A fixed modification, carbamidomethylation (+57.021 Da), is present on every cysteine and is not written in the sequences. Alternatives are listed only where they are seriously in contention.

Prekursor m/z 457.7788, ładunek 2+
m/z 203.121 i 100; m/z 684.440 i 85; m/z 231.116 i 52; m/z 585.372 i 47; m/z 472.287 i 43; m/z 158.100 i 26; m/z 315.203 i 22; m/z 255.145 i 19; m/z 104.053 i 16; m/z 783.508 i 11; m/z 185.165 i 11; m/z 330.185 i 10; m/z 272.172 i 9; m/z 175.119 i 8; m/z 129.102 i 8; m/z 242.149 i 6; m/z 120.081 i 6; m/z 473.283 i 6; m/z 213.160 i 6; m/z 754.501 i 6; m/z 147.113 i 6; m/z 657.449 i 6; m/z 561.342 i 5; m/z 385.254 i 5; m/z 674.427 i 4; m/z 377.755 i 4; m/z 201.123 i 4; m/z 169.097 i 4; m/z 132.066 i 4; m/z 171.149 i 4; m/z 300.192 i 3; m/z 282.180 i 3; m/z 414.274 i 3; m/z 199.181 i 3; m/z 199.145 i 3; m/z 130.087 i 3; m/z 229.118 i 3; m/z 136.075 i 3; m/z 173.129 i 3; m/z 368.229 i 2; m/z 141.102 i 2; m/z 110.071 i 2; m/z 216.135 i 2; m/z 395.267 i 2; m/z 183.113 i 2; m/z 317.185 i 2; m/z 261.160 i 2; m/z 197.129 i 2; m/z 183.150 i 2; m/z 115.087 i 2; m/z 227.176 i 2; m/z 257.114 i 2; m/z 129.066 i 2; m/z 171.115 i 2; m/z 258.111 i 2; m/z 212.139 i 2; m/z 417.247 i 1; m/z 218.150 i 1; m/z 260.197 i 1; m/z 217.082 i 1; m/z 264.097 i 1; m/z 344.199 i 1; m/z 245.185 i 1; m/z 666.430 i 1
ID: MVVLSLPR, confident
Theoretical neutral mass: 913.5419 Da; Precursor mass error: +1.2 ppm; Intensity explained: 73%; Bonds covered: 7 of 7; Precursor neutral mass: 913.543 Da; Residues whose order the peaks leave open: none
Peak annotations:
* 104.053 = imm. M
* 171.149 = internal VV-CO
* 173.129 = internal LS-CO
* 175.119 = y1
* 183.113 = internal LS-H2O
* 185.165 = internal VL-CO
* 199.145 = internal VV
* 201.123 = internal LS
* 203.121 = a2
* 213.160 = internal VL
* 231.116 = b2
* 255.145 = y2-NH3
* 272.172 = y2
* 282.180 = internal VLS-H2O
* 300.192 = internal VLS
* 330.185 = b3
* 368.229 = y3-NH3
* 385.254 = y3
* 472.287 = y4
* 585.372 = y5
* 666.430 = y6-H2O
* 684.440 = y6
* 783.508 = y7

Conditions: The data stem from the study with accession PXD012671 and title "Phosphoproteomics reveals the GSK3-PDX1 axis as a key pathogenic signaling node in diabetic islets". Organisms in this study: Homo sapiens and Mus musculus. Cleaved with trypsin. Note that the data were acquired on Q Exactive with HCD fragmentation.